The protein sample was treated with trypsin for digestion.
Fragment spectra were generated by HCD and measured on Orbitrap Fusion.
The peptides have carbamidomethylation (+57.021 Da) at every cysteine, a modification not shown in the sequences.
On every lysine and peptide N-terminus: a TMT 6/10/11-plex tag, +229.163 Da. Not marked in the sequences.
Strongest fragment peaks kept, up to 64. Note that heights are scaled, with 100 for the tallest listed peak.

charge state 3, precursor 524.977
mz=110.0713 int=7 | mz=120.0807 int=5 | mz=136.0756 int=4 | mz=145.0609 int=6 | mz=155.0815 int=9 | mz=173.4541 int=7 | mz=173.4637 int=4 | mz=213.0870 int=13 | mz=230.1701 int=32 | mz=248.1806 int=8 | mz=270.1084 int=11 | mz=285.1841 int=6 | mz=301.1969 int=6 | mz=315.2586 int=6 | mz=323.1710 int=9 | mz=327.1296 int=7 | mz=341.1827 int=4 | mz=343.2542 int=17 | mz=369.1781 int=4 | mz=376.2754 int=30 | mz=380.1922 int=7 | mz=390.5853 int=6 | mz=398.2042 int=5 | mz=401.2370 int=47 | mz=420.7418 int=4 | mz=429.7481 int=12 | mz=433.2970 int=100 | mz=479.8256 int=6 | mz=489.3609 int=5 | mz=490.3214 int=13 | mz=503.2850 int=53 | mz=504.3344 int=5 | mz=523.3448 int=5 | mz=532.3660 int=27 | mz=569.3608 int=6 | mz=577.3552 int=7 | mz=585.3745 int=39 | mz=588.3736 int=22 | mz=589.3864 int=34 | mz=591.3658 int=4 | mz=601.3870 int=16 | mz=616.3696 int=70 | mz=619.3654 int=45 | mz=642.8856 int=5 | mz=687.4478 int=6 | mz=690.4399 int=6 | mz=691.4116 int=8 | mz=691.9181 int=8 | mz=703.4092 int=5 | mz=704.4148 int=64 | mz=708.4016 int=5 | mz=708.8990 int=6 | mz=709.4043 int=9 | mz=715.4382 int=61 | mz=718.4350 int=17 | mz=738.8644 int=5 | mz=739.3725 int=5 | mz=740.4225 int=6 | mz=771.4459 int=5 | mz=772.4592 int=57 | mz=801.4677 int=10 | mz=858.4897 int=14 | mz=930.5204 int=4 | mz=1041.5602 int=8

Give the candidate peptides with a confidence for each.
ICIVGPN[Deamidated]GVGK
ID confidence: secure, 99%

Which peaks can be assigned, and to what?
376.2754 = y1 +K, 433.2970 = y2 +G, 532.3660 = y3 +V, 589.3864 = y4 +G, 704.4148 = y5 +N[Deamidated], 801.4677 = y6 +P, 401.2370 = y6++, 858.4897 = y7 +G, 429.7481 = y7++, 343.2542 = b1 +I, 503.2850 = b2 +C, 616.3696 = b3 +I, 715.4382 = b4 +V, 772.4592 = b5 +G, 1041.5602 = b8 +PN[Deamidated]G, 315.2586 = a1, 588.3736 = a3, 687.4478 = a4, 155.0815 = internal GP, 213.0870 = internal PN[Deamidated], 270.1084 = internal GPN[Deamidated], 327.1296 = internal GPN[Deamidated]G, 369.1781 = internal VGPN[Deamidated], 230.1701 = whole tag

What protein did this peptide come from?
ATP-binding cassette sub-family F member 1 (ABCF1, Q8NE71), residues 654 to 664.

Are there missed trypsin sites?
Count: 0.

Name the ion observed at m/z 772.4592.
The peak at m/z 772.4592 belongs to b5, i.e. the first 5 residues (ICIVG), charge 1+.

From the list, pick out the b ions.
b1, b2, b3, b4, b5 and b8.